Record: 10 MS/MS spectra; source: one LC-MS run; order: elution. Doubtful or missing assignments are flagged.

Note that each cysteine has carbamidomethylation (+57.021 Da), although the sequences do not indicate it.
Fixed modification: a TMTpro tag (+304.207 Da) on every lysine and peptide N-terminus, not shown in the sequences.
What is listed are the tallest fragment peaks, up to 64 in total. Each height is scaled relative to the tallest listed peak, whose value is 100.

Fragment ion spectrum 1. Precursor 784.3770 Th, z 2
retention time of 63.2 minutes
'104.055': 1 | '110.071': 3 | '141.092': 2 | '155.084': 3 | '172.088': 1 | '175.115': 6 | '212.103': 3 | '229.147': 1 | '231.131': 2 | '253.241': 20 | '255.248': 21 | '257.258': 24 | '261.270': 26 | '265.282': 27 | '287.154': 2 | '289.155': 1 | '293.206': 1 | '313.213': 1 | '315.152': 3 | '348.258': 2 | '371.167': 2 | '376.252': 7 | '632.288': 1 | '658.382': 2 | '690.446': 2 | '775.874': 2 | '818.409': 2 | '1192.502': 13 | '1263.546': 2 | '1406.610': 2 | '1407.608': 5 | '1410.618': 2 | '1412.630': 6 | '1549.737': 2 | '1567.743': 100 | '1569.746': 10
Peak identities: 1192.502 -> y11 | 376.252 -> b1 +A | 658.382 -> b5 | 818.409 -> b6 +C | 348.258 -> a1 | 775.874 -> parent-NH3²⁺ | 1567.743 -> parent | 104.055 -> immonium M
Peptide call: APGGACMQNAMR
Assignment confidence: 0.90
Mods: only the fixed ones; Chemical formula: C56[13C]7H107N19[15N]2O19S3; Measured neutral mass: 1566.739 Da

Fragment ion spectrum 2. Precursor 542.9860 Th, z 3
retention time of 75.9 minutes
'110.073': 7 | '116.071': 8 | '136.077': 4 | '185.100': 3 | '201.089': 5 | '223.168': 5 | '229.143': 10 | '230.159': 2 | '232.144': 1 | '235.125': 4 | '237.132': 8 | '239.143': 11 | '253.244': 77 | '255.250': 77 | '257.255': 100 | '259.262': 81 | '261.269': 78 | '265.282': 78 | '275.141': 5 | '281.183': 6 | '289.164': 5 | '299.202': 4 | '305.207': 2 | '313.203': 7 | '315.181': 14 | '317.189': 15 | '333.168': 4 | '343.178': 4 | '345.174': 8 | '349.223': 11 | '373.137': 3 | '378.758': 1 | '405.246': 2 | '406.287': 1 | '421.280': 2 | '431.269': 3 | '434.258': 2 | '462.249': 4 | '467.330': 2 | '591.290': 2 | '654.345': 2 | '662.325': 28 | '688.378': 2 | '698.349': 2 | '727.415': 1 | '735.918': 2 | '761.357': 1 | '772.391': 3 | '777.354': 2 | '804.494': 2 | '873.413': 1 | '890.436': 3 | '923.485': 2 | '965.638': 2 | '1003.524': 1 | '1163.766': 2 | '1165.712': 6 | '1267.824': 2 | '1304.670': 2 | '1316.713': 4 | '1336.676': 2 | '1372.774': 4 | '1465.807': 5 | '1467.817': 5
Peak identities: 232.144 -> y2 +GR | 462.249 -> y4 +MV | 591.290 -> y5 +E | 662.325 -> y6 +A | 777.354 -> y7 +D | 890.436 -> y8 +I | 965.638 -> b3 +KID | 1165.712 -> b5 +AE | 873.413 -> y8-NH3
Peptide call: KIDAEMVGR
Assignment confidence: 0.90
Mods: only the fixed ones; Chemical formula: C58[13C]14H125N15[15N]4O20S; Source protein: Uridine 5'-monophosphate synthase (Umps, G3GSP0); Measured neutral mass: 1625.936 Da

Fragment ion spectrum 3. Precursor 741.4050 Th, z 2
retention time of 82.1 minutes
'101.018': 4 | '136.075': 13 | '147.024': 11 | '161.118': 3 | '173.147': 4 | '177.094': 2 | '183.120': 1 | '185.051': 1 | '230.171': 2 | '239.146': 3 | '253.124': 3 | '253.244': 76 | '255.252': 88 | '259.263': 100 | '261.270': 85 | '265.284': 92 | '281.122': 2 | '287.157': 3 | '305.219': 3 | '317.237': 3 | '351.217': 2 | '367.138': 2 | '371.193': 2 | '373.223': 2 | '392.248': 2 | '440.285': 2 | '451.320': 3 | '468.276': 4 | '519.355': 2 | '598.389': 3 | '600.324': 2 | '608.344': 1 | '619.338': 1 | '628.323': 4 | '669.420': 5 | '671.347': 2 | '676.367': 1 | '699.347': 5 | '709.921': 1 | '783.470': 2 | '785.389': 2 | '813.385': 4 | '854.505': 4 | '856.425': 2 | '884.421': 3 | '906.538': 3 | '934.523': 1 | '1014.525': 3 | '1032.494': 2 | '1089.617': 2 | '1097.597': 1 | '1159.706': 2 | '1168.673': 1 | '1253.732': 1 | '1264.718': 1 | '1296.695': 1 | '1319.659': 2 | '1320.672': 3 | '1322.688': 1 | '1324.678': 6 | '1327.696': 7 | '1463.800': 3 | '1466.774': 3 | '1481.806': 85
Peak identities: 451.320 -> y1 +K | 598.389 -> y2 +F | 669.420 -> y3 +A | 783.470 -> y4 +N | 854.505 -> y5 +A | 1014.525 -> y6 +C | 468.276 -> b1 +Y | 699.347 -> b3 +CA | 813.385 -> b4 +N | 884.421 -> b5 +A | 440.285 -> a1 | 600.324 -> a2 | 671.347 -> a3 | 785.389 -> a4 | 856.425 -> a5 | 1481.806 -> parent | 136.075 -> immonium Y
Peptide call: YCANAFK
Assignment confidence: 0.90
Mods: only the fixed ones; Chemical formula: C55[13C]14H106N12[15N]4O17S; Measured neutral mass: 1480.795 Da

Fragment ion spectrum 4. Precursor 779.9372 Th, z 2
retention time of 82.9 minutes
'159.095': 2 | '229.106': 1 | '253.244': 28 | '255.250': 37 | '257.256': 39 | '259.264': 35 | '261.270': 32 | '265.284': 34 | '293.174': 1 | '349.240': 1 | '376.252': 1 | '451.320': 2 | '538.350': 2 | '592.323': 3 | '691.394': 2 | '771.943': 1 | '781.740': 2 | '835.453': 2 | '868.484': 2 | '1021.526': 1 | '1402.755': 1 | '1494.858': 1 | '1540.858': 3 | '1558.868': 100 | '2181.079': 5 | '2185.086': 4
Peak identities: 451.320 -> y1 +K | 538.350 -> y2 +S | 868.484 -> y5 +SGW | 376.252 -> b1 +A | 592.323 -> b3 +SE | 691.394 -> b4 +V | 835.453 -> b6 +SG | 1021.526 -> b7 +W | 1558.868 -> parent
Peptide call: ASEVSGWSK
Assignment confidence: 0.90
Mods: only the fixed ones; Chemical formula: C57[13C]14H113N13[15N]4O21; Source protein: L antigen family member 3 (Lage3, A0A3L7H393); Measured neutral mass: 1557.860 Da

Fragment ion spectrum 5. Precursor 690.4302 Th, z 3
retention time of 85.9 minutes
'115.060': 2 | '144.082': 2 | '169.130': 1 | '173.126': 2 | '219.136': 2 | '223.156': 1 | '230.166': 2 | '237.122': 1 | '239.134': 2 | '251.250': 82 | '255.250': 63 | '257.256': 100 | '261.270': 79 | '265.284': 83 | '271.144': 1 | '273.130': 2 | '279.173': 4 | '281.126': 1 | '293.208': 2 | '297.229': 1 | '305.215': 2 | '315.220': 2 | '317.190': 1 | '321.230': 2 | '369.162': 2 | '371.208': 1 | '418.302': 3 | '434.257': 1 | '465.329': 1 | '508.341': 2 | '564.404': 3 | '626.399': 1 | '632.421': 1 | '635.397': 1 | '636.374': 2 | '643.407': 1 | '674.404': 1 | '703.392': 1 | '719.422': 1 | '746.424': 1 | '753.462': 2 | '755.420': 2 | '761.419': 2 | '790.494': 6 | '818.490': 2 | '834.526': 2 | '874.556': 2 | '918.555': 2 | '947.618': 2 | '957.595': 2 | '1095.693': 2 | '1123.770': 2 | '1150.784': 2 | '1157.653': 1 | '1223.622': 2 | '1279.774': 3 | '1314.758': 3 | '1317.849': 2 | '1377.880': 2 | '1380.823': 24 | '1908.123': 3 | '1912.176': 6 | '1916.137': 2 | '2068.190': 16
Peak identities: 564.404 -> y2 +LK | 790.494 -> y4 +PE | 918.555 -> y5 +Q | 719.422 -> b4 | 1279.774 -> b6 +KQ | 305.215 -> whole tag
Peptide call: TLAEKQPELK
Assignment confidence: 0.90
Mods: only the fixed ones; Chemical formula: C75[13C]21H164N16[15N]6O26; Measured neutral mass: 2068.269 Da

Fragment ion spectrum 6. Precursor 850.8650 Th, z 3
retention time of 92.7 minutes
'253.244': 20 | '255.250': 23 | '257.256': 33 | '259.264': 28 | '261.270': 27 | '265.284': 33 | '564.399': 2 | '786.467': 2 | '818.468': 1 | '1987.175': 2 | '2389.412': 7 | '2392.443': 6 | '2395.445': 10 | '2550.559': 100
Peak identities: 564.399 -> y2 +IK | 786.467 -> y8²⁺ | 1987.175 -> b9 | 2550.559 -> parent
Peptide call: LEKPAKYEDIK
Assignment confidence: 0.60
Measured neutral mass: 2549.573 Da

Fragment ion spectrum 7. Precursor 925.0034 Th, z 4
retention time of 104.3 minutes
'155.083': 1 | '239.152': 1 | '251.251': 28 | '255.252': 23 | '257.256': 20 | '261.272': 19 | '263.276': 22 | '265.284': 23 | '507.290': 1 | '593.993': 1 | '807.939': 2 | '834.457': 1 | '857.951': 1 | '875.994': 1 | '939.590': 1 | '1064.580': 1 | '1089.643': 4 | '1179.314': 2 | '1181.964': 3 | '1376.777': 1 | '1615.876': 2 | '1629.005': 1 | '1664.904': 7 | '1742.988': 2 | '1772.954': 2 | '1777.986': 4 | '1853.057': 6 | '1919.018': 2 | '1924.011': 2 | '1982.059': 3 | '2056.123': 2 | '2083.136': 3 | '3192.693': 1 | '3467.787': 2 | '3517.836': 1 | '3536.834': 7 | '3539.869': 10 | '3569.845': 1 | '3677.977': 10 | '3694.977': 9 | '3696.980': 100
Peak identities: 1089.643 -> y7 | 807.939 -> y12²⁺ | 1772.954 -> y14 +GT | 507.290 -> b2 +AM | 939.590 -> b3 +K | 1376.777 -> b8 | 1664.904 -> b11 +SSN | 1777.986 -> b12 +L | 1982.059 -> b14 +FG | 2083.136 -> b15 +T | 3696.980 -> parent
Peptide call: AMKPPGGESSNLFGTPEEGIPSSKPNR
Assignment confidence: 0.90
Mods: only the fixed ones; Chemical formula: C143[13C]21H265N37[15N]6O50S; Source protein: Jupiter microtubule associated homolog 2 isoform X2 (Jpt2, A0A8C2MYN5); Measured neutral mass: 3695.984 Da

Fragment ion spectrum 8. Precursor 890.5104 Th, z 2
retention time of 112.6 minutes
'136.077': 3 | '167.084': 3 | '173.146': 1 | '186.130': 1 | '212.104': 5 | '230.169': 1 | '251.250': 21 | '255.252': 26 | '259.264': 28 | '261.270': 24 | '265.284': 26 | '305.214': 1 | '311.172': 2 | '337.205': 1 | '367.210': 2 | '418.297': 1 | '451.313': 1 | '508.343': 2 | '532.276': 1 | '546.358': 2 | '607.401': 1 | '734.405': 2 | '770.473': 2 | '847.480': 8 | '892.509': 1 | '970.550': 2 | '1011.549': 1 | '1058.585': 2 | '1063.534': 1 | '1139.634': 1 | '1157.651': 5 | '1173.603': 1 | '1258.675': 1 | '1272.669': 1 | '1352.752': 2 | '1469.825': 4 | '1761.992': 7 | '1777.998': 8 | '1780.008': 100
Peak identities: 451.313 -> y1 +K | 508.343 -> y2 +G | 607.401 -> y3 +V | 770.473 -> y4 +Y | 970.550 -> y6 +AE | 418.297 -> b1 +I | 546.358 -> b2 +Q | 1173.603 -> b7 | 1272.669 -> b8 +V | 1780.008 -> parent | 136.077 -> immonium Y | 305.214 -> whole tag
Peptide call: IQTYAEYVGK
Assignment confidence: 0.90
Mods: only the fixed ones; Chemical formula: C70[13C]14H132N14[15N]4O23; Measured neutral mass: 1779.006 Da

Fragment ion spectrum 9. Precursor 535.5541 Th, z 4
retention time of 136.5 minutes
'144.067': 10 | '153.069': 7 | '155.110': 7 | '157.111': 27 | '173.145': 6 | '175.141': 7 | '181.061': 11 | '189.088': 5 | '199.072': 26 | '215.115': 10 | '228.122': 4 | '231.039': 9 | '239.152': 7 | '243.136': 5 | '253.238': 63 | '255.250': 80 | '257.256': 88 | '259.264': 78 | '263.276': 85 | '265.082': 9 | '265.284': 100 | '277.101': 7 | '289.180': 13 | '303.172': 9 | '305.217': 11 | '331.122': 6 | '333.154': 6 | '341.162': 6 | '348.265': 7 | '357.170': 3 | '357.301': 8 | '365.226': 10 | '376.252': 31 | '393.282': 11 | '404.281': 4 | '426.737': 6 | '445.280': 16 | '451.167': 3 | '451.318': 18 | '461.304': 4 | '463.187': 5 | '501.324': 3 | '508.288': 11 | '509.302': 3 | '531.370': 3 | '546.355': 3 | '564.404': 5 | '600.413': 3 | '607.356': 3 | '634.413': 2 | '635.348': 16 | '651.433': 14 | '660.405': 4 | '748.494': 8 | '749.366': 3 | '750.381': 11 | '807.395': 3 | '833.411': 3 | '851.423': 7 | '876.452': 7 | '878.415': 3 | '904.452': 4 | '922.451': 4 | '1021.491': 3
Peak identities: 451.318 -> y1 +K | 564.404 -> y2 +L | 651.433 -> y3 +S | 748.494 -> y4 +P | 376.252 -> b1 +A | 635.348 -> b3 +CV | 750.381 -> b4 +D | 851.423 -> b5 +T | 922.451 -> b6 +A | 634.413 -> y3-NH3 | 833.411 -> b5-H2O | 904.452 -> b6-H2O | 508.288 -> a2 | 607.356 -> a3
Peptide call: ACVDTALENLPSLK
Assignment confidence: 0.90
Mods: only the fixed ones; Chemical formula: C81[13C]14H161N19[15N]4O29S; Measured neutral mass: 2138.187 Da

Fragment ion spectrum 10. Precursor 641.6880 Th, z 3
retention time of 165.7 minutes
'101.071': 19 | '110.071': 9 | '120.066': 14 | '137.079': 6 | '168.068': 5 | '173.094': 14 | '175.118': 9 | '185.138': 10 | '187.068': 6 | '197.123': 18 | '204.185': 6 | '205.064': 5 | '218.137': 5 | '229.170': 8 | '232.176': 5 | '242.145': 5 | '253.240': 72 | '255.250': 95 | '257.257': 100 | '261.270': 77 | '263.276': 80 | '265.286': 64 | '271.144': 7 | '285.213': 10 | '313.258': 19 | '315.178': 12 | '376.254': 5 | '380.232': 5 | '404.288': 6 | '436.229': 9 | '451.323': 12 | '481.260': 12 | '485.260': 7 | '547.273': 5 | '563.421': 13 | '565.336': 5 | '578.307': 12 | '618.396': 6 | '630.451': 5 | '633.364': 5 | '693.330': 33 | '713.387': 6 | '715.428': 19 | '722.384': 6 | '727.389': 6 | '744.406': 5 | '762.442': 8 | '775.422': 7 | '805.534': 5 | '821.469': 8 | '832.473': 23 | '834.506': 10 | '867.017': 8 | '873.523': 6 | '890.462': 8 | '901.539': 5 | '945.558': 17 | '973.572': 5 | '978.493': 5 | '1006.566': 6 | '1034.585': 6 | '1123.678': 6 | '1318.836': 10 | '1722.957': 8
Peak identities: 175.118 -> y1 +R | 633.364 -> y5 | 832.473 -> y7 +AQ | 945.558 -> y8 +L | 376.254 -> b1 +A | 578.307 -> b3 +SD | 693.330 -> b4 +D | 978.493 -> b7 +LTA | 744.406 -> y6-NH3 | 722.384 -> y13-NH3²⁺ | 101.071 -> immonium Q
Peptide call: ASDDLTALAQIMTIR
Assignment confidence: 0.90
Mods: only the fixed ones; Chemical formula: C76[13C]7H144N20[15N]2O27S; Source protein: Cell division cycle 7-related protein kinase (Cdc7, G3I0Y8); Measured neutral mass: 1922.042 Da

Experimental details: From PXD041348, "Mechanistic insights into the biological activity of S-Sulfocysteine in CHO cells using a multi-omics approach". The origin of the sample is Cricetulus griseus. Sample conditions: run type: fraction series; strain: CHO-K1 GS; material: cells; extract: tryptic peptides, high pH reversed-phase fraction; fraction: fraction 3. The sample was digested using trypsin. Instrument for these spectra: timsTOF Pro.